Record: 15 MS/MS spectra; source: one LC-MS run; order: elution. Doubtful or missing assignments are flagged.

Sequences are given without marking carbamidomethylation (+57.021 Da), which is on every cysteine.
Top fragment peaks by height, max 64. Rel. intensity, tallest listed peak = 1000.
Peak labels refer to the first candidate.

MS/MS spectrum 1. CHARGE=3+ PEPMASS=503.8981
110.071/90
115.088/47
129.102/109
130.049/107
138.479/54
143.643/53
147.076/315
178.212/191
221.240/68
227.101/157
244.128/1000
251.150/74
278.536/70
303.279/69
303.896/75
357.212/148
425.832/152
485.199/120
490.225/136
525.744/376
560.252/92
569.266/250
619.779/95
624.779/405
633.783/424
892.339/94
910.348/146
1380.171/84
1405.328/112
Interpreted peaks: 147.08 -> y1+ | 244.13 -> y2+ | 357.21 -> b3+ | 490.23 -> b9++ | 525.74 -> b10++ | 569.27 -> b11++ | 633.78 -> b12++ | 130.05 -> y1-NH3+ | 227.10 -> y2-NH3+ | 560.25 -> b11-H2O++ | 624.78 -> b12-H2O++ | 110.07 -> imm H
Call: KEVPGEHSDASEPQ, 90%
Molecular formula: C62H96N18O26; Mass error: -1.2 ppm; Share of listed intensity explained: 68%; Cleavages seen: 6 of 13; Precursor neutral mass: 1508.672 Da; Specificity: one end was not made by the enzyme; Stretches of unproven order: K1-V3, P4-D9

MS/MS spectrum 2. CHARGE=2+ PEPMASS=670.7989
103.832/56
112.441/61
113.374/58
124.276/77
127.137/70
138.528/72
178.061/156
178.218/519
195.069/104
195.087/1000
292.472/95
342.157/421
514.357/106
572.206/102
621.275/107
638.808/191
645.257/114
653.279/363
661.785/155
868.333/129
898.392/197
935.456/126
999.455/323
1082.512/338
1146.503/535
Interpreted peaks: 898.39 -> y8+ | 999.46 -> y9+ | 1146.50 -> y10+ | 195.09 -> b2+ | 342.16 -> b3+ | 645.26 -> b6+ | 1082.51 -> y10-CH4SO+ | 661.79 -> prec-H2O++
Call: GHFTSDTSSRM[Oxidation]V, 90%
Molecular formula: C54H85N17O21S; Mass error: +0.4 ppm; Share of listed intensity explained: 56%; Cleavages seen: 4 of 11; Precursor neutral mass: 1339.583 Da; Specificity: one end was not made by the enzyme; Stretches of unproven order: G1-H2, S5-D6, T7-V12

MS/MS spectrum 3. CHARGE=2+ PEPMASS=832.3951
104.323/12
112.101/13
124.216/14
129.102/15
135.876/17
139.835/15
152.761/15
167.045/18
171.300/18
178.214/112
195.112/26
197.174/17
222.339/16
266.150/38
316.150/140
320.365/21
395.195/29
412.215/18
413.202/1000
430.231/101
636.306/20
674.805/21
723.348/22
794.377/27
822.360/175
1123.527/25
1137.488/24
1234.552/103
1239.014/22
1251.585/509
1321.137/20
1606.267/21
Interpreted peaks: 316.15 -> y3+ | 413.20 -> y4+ | 1234.55 -> y12+ | 430.23 -> b4+ | 1251.59 -> b12+ | 723.35 -> b14++ | 395.20 -> y4-H2O+ | 412.22 -> b4-H2O+ | 195.11 -> int. PP | 266.15 -> int. PPA
Call: KATEPPPSQEGEPPAE, 90%
Molecular formula: C71H110N18O28; Mass error: +1.2 ppm; Share of listed intensity explained: 75%; Cleavages seen: 4 of 15; Precursor neutral mass: 1662.776 Da; Specificity: one end was not made by the enzyme; Stretches of unproven order: K1-E4, P5-E12, A15-E16

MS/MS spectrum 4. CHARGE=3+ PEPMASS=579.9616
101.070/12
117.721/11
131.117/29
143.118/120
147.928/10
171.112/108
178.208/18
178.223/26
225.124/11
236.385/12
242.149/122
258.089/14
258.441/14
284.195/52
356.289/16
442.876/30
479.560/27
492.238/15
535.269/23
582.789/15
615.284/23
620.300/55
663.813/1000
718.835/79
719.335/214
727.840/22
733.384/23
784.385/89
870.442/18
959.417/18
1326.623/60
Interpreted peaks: 492.24 -> y6+ | 620.30 -> y8+ | 733.38 -> y9+ | 870.44 -> y10+ | 535.27 -> y12++ | 615.28 -> y13++ | 1326.62 -> y14+ | 663.81 -> y14++ | 727.84 -> y15++ | 784.39 -> y16++ | 171.11 -> b2+ | 284.20 -> b3+ | 718.84 -> y15-H2O++ | 719.34 -> y15-NH3++ | 143.12 -> a2+ | 242.15 -> int. LQ | 258.09 -> int. PC | 101.07 -> imm Q
Call: AVLQPCQAHLGAKGGSSG, 99%
Molecular formula: C72H120N24O24S; Mass error: +0.1 ppm; Share of listed intensity explained: 90%; Cleavages seen: 9 of 17; Precursor neutral mass: 1736.863 Da; Specificity: one end was not made by the enzyme; Stretches of unproven order: A1-V2, Q7-A8, G11-A12, K13-G18

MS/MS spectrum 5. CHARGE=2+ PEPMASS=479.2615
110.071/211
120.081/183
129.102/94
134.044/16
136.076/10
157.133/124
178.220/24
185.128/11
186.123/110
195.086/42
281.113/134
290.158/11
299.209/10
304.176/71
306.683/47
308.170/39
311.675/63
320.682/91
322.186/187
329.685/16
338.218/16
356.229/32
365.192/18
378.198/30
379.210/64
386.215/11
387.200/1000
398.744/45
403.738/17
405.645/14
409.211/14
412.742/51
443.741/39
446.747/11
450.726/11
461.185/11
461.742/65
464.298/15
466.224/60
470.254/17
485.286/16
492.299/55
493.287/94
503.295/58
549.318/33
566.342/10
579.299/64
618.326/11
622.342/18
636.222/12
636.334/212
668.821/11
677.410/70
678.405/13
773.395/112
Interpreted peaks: 134.04 -> y1+ | 281.11 -> y2+ | 409.21 -> y3+ | 466.22 -> y4+ | 290.16 -> y5++ | 636.33 -> y6+ | 773.40 -> y7+ | 387.20 -> y7++ | 443.74 -> y8++ | 185.13 -> b2+ | 322.19 -> b3+ | 379.21 -> b4+ | 492.30 -> b5+ | 549.32 -> b6+ | 677.41 -> b7+ | 412.74 -> b8++ | 618.33 -> y6-H2O+ | 378.20 -> y7-H2O++ | 304.18 -> b3-H2O+ | 403.74 -> b8-H2O++ | 157.13 -> a2+ | 464.30 -> a5+ | 470.25 -> prec-H2O++ | 186.12 -> int. GK | 195.09 -> int. HG | 299.21 -> int. IGK | 308.17 -> int. IHG | 356.23 -> int. GIGK | 365.19 -> int. HGIG | 110.07 -> imm H | 120.08 -> imm F
Call: AIHGIGKFD, 99%
Molecular formula: C44H68N12O12; Mass error: +0.5 ppm; Share of listed intensity explained: 78%; Cleavages seen: 8 of 8; Precursor neutral mass: 956.508 Da; Specificity: one end was not made by the enzyme; Stretches of unproven order: none

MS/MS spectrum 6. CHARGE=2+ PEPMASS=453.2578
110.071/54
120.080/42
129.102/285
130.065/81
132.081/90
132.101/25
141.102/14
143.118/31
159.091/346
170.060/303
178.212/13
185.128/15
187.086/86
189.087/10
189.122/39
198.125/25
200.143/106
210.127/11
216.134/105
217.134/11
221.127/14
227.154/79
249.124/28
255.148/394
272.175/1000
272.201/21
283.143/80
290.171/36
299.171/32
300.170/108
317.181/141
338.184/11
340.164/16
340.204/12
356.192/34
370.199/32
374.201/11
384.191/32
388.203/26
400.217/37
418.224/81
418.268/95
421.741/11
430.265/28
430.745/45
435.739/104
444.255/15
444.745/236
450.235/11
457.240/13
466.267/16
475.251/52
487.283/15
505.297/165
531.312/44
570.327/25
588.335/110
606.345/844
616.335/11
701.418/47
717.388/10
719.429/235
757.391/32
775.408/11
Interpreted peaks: 132.10 -> y1+ | 189.12 -> y2+ | 290.17 -> y3+ | 418.27 -> y4+ | 505.30 -> y5+ | 606.35 -> y6+ | 719.43 -> y7+ | 300.17 -> b2+ | 717.39 -> b6+ | 487.28 -> y5-H2O+ | 588.34 -> y6-H2O+ | 701.42 -> y7-H2O+ | 757.39 -> b7-NH3+ | 272.18 -> a2+ | 444.26 -> prec-H2O++ | 444.75 -> prec-NH3++ | 189.09 -> int. TS | 198.13 -> int. SK-H2O | 216.13 -> int. SK | 299.17 -> int. TSK-H2O | 317.18 -> int. TSK | 374.20 -> int. SKTG | 430.27 -> int. ITSK | 159.09 -> imm W | 217.13 -> int. SK isotope
Call: WITSKTGI, 99%
Molecular formula: C42H68N10O12; Mass error: -0.9 ppm; Share of listed intensity explained: 61%; Cleavages seen: 7 of 7; Precursor neutral mass: 904.501 Da; Specificity: one end was not made by the enzyme; Stretches of unproven order: none

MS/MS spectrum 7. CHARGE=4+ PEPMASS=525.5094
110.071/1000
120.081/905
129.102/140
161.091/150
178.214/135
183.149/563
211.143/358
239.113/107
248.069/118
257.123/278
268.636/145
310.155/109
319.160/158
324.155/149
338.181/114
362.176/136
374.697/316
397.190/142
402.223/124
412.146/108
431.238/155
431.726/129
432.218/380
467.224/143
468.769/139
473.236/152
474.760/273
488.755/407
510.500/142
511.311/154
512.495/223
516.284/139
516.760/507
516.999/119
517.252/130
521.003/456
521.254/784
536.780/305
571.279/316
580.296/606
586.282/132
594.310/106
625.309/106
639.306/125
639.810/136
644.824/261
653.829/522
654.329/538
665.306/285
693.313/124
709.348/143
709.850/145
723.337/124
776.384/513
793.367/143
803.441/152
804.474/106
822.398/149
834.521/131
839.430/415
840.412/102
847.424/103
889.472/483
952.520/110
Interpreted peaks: 822.40 -> y7+ | 536.78 -> y9++ | 580.30 -> y10++ | 653.83 -> y11++ | 665.31 -> b6+ | 793.37 -> b7+ | 397.19 -> b7++ | 639.31 -> b11++ | 338.18 -> y3-H2O+ | 467.22 -> y4-H2O+ | 644.82 -> y11-H2O++ | 709.35 -> y12-NH3++ | 324.16 -> b6-H2O++ | 521.00 -> prec-H2O++++ | 521.25 -> prec-NH3++++ | 110.07 -> imm H | 120.08 -> imm F | 639.81 -> b11++ isotope | 654.33 -> y11++ isotope | 709.85 -> y12-NH3++ isotope
Call: CGKAFTQFSHLTVHESIH, 85%
Molecular formula: C93H139N27O27S; Mass error: +1.5 ppm; Share of listed intensity explained: 44%; Cleavages seen: 5 of 17; Precursor neutral mass: 2098.008 Da; Specificity: one end was not made by the enzyme; Stretches of unproven order: C1-T6, H10-L11, T12-H18

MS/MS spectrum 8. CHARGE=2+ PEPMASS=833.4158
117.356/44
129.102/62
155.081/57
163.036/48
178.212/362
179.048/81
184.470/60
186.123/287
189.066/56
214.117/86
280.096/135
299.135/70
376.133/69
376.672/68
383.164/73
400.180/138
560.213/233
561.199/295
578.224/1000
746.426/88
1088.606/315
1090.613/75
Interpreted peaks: 179.05 -> y1+ | 280.10 -> y2+ | 578.22 -> y5+ | 214.12 -> b2+ | 746.43 -> b7+ | 1088.61 -> b10+ | 376.13 -> y3-H2O+ | 560.21 -> y5-H2O+ | 561.20 -> y5-NH3+ | 186.12 -> a2+ | 299.14 -> int. PSN | 400.18 -> int. PSNT
Call: NVGKLSFITQPSNTC, 90%
Molecular formula: C71H116N20O24S; Mass error: -1.3 ppm; Share of listed intensity explained: 76%; Cleavages seen: 5 of 14; Precursor neutral mass: 1664.817 Da; Specificity: one end was not made by the enzyme; Stretches of unproven order: N1-V2, G3-F7, I8-Q10, P11-N13

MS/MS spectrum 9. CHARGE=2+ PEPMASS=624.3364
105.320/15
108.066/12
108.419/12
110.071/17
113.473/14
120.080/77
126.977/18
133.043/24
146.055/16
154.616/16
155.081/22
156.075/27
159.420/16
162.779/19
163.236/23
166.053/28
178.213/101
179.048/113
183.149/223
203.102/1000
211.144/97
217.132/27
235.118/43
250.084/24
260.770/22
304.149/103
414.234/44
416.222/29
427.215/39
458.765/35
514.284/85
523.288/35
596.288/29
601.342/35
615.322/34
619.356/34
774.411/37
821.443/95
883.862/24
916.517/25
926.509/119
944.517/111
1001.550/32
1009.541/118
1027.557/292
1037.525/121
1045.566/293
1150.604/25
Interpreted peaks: 203.10 -> y2+ | 304.15 -> y3+ | 1037.53 -> y10+ | 1150.60 -> y11+ | 211.14 -> b2+ | 944.52 -> b9+ | 1045.57 -> b10+ | 523.29 -> b10++ | 926.51 -> b9-H2O+ | 1027.56 -> b10-H2O+ | 514.28 -> b10-H2O++ | 183.15 -> a2+ | 916.52 -> a9+ | 615.32 -> prec-H2O++ | 120.08 -> imm F
Call: PLKGSVQSFTPS, 80%
Precursor neutral mass: 1246.658 Da

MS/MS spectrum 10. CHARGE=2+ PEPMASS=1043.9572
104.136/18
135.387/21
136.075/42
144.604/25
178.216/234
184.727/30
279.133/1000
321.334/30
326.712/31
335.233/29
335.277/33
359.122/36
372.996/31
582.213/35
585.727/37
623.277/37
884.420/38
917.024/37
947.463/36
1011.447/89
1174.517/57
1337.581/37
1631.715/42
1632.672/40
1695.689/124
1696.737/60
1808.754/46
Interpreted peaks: 279.13 -> y2+ | 623.28 -> b5+ | 1011.45 -> b8+ | 1174.52 -> b9+ | 1337.58 -> b10+ | 1695.69 -> b13+ | 136.08 -> imm Y
Call: SRTYDM[Oxidation]IQYYQN[Deamidated]DIPY, 70%; alternatively SRTYDM[Oxidation]IQYYQ[Deamidated]NDIPY, 15%
Precursor neutral mass: 2085.900 Da

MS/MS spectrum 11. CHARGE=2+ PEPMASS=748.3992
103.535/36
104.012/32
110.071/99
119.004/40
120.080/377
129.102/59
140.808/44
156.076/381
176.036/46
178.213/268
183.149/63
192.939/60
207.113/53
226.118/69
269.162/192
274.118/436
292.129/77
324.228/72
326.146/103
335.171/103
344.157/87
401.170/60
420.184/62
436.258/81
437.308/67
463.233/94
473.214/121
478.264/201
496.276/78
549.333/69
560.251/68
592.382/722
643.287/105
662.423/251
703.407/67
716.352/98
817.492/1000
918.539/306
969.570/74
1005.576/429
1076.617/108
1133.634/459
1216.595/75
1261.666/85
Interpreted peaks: 156.08 -> y1+ | 269.16 -> y2+ | 592.38 -> y5+ | 817.49 -> y7+ | 918.54 -> y8+ | 1005.58 -> y9+ | 1076.62 -> y10+ | 1133.63 -> y11+ | 1261.67 -> y13+ | 292.13 -> b3+ | 420.18 -> b5+ | 703.41 -> y6-NH3+ | 274.12 -> b3-H2O+ | 473.21 -> b6-H2O+ | 560.25 -> b7-H2O+ | 207.11 -> a2+ | 226.12 -> int. PQ | 324.23 -> int. PLL | 436.26 -> int. PQPL | 662.42 -> int. PQPLLL | 110.07 -> imm H | 120.08 -> imm F
Call: FSGAGASTPQPLLLH, 99%
Molecular formula: C68H106N18O20; Mass error: +0.5 ppm; Share of listed intensity explained: 75%; Cleavages seen: 10 of 14; Precursor neutral mass: 1494.784 Da; Specificity: one end was not made by the enzyme; Stretches of unproven order: F1-S2, P9-Q10, P11-L13

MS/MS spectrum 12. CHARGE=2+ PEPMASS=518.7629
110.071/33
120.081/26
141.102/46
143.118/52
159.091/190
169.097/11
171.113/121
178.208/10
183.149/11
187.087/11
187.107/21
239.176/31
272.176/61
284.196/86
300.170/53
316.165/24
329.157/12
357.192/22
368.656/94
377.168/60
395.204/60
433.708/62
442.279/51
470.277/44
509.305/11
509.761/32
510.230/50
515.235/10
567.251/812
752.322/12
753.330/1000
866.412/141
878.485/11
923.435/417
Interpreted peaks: 395.20 -> y3+ | 510.23 -> y4+ | 567.25 -> y5+ | 753.33 -> y6+ | 377.17 -> y6++ | 866.41 -> y7+ | 433.71 -> y7++ | 171.11 -> b2+ | 284.20 -> b3+ | 470.28 -> b4+ | 368.66 -> y6-NH3++ | 143.12 -> a2+ | 442.28 -> a4+ | 509.76 -> prec-H2O++ | 272.18 -> int. LW-CO | 300.17 -> int. LW | 329.16 -> int. GDR | 357.19 -> int. LWG | 515.24 -> int. WGDR | 159.09 -> imm W
Call: GLLWGDRGY, 75%
Precursor neutral mass: 1035.511 Da

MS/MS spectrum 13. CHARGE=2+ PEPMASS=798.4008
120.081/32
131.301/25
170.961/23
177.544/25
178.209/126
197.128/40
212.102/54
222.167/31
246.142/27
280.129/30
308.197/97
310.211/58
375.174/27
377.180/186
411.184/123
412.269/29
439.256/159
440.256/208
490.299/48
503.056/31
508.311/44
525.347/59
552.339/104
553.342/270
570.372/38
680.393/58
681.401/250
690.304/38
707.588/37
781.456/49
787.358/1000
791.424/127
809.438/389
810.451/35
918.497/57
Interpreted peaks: 280.13 -> y2+ | 377.18 -> y3+ | 690.30 -> y6+ | 787.36 -> y7+ | 809.44 -> b8+ | 791.42 -> b8-H2O+ | 212.10 -> int. PN | 308.20 -> int. PPL | 411.18 -> int. PPSE | 508.31 -> int. PPLSL | 120.08 -> imm F
Call: TAEPPLSLPPSEPNF, 90%
Molecular formula: C73H110N16O24; Mass error: -0.5 ppm; Share of listed intensity explained: 54%; Cleavages seen: 4 of 14; Precursor neutral mass: 1594.787 Da; Specificity: one end was not made by the enzyme; Stretches of unproven order: T1-L8, P10-E12, N14-F15

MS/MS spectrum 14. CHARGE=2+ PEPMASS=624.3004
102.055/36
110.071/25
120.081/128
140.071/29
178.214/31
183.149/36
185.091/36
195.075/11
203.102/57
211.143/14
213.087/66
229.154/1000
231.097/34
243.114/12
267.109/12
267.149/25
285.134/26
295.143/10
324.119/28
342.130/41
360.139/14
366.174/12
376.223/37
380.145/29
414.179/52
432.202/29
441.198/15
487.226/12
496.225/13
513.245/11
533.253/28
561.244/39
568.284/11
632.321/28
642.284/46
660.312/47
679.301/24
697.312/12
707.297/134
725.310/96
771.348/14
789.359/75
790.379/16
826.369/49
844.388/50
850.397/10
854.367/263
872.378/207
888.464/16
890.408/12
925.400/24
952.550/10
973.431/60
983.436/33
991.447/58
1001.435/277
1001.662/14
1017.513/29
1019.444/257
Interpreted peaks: 229.15 -> y2+ | 376.22 -> y3+ | 888.46 -> y7+ | 1017.51 -> y8+ | 231.10 -> b2+ | 360.14 -> b3+ | 725.31 -> b6+ | 872.38 -> b7+ | 1019.44 -> b8+ | 211.14 -> y2-H2O+ | 213.09 -> b2-H2O+ | 342.13 -> b3-H2O+ | 441.20 -> b4-H2O+ | 707.30 -> b6-H2O+ | 854.37 -> b7-H2O+ | 1001.44 -> b8-H2O+ | 102.06 -> a1+ | 203.10 -> a2+ | 697.31 -> a6+ | 844.39 -> a7+ | 991.45 -> a8+ | 267.11 -> int. EH | 267.15 -> int. FF-CO | 285.13 -> int. HF | 295.14 -> int. FF | 366.17 -> int. VEH | 414.18 -> int. EHF | 432.20 -> int. HFF | 513.25 -> int. VEHF | 561.24 -> int. EHFF | 110.07 -> imm H | 120.08 -> imm F
Call: ETEVEHFFPL, 99%
Molecular formula: C59H82N12O18; Mass error: -0.6 ppm; Share of listed intensity explained: 81%; Cleavages seen: 5 of 9; Precursor neutral mass: 1246.586 Da; Specificity: one end was not made by the enzyme; Stretches of unproven order: E1-T2, V4-H6, P9-L10

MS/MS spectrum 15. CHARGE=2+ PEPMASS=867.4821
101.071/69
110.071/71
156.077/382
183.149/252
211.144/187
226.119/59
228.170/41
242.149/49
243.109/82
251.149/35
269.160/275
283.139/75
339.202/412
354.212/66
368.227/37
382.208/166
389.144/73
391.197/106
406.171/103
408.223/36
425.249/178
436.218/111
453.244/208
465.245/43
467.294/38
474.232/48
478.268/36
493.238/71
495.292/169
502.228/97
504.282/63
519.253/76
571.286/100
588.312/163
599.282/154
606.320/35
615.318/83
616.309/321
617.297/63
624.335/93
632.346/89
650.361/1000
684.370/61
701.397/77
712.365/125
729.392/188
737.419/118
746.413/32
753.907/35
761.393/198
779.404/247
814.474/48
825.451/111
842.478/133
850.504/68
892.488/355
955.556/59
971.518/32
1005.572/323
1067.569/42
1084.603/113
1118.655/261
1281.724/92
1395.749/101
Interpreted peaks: 156.08 -> y1+ | 269.16 -> y2+ | 368.23 -> y3+ | 425.25 -> y4+ | 650.36 -> y6+ | 779.40 -> y7+ | 892.49 -> y8+ | 1005.57 -> y9+ | 1118.66 -> y10+ | 1281.72 -> y11+ | 1395.75 -> y12+ | 211.14 -> b2+ | 339.20 -> b3+ | 453.24 -> b4+ | 616.31 -> b5+ | 729.39 -> b6+ | 842.48 -> b7+ | 955.56 -> b8+ | 1084.60 -> b9+ | 251.15 -> y2-H2O+ | 761.39 -> y7-H2O+ | 753.91 -> y13-NH3++ | 436.22 -> b4-NH3+ | 599.28 -> b5-NH3+ | 712.37 -> b6-NH3+ | 825.45 -> b7-NH3+ | 1067.57 -> b9-NH3+ | 183.15 -> a2+ | 588.31 -> a5+ | 701.40 -> a6+ | 226.12 -> int. PQ | 242.15 -> int. LQ | 243.11 -> int. QN | 283.14 -> int. PQG | 382.21 -> int. PQGV | 391.20 -> int. NYL | 406.17 -> int. QNY | 495.29 -> int. PQGVL | 504.28 -> int. NYLL | 519.25 -> int. LQNY | 101.07 -> imm Q | 110.07 -> imm H
Call: PLQNYLLLEPQGVLH, 90%
Molecular formula: C81H128N20O22; Mass error: -0.9 ppm; Share of listed intensity explained: 84%; Cleavages seen: 12 of 14; Precursor neutral mass: 1732.950 Da; Stretches of unproven order: P1-L2, P10-Q11

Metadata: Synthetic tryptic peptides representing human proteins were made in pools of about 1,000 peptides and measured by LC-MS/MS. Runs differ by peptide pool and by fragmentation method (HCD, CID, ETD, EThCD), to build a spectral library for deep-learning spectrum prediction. The sample: run type: standard; material: synthetic tryptic peptide pool. Fragment spectra were generated by HCD and measured on Orbitrap Fusion ETD. Source: synthetic peptides.